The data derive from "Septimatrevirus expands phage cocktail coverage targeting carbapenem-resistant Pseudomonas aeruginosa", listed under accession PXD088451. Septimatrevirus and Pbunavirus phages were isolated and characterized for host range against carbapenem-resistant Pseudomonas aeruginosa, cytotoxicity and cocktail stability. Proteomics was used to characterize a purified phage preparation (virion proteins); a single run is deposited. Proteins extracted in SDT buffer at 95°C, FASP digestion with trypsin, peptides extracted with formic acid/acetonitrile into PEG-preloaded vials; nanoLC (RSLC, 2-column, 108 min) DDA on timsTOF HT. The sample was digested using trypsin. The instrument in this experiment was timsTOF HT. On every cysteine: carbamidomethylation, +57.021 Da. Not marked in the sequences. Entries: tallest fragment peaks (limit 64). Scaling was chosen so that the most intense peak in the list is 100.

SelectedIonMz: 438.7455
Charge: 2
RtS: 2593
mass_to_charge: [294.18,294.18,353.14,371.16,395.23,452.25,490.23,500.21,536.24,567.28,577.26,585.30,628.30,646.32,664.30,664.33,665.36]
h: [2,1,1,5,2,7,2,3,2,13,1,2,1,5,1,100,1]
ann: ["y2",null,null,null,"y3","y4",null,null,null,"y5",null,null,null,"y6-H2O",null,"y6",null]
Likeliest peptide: VIPDGTFK
Estimated confidence: 99%
Error: +1.3 ppm; Explained intensity: 86%; Backbone bonds with an ion: 5 of 7; Termini: one end was not made by the enzyme; Order not fixed by the main ion series: V1-I2, F7-K8